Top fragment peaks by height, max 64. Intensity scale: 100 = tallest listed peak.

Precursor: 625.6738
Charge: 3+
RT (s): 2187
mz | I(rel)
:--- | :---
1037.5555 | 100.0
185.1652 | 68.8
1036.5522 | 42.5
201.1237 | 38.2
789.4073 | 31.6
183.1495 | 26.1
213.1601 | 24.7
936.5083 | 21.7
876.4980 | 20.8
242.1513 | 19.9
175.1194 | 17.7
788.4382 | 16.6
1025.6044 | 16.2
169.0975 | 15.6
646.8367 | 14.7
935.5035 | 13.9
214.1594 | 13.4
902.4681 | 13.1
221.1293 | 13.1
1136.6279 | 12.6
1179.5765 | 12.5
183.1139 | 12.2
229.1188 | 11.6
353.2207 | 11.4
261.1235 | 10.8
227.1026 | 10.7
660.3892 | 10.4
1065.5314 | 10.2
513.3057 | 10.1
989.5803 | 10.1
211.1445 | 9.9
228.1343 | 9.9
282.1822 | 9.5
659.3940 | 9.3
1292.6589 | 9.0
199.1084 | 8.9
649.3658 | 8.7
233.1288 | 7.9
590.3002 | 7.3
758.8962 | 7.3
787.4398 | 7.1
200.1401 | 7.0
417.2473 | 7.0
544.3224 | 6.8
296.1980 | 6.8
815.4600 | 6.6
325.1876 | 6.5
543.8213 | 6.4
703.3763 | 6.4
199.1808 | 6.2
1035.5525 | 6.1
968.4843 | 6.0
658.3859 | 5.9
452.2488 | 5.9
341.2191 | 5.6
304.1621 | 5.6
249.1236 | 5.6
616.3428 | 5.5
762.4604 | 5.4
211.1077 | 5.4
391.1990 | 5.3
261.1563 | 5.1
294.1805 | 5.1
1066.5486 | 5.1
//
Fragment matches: y1 at 175.1194, y7 at 902.4681, y8 at 1065.5314, y9 at 1179.5765, y10 at 1292.6589, y10++ at 646.8367, y11++ at 703.3763, b2 at 229.1188, y12-NH3++ at 758.8962, b2-H2O at 211.1077, b4-H2O at 452.2488, a2 at 201.1237
Top hit: EVIQILNYIEENNKR (0.99)
Modified residues: none; Molecular formula: C82H135N23O27; Monoisotopic mass: 1873.9898 Da; Precursor mass error: +5.2 ppm; Intensity explained: 17%; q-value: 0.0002; Precursor neutral mass: 1874.000 Da; Order not fixed by the main ion series: E1-V2, I3-Q4, I9-K14

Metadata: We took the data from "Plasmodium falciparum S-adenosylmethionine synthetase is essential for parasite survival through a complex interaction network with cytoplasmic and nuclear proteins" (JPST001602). Recorded for this sample: organism: Plasmodium falciparum; strain: NF54; extract: streptavidin pull-down of biotinylated proteins; method: nanoLC-MS/MS Orbitrap Exploris 480 DDA positive mode. For digestion, trypsin was used. Peptides were fragmented with HCD.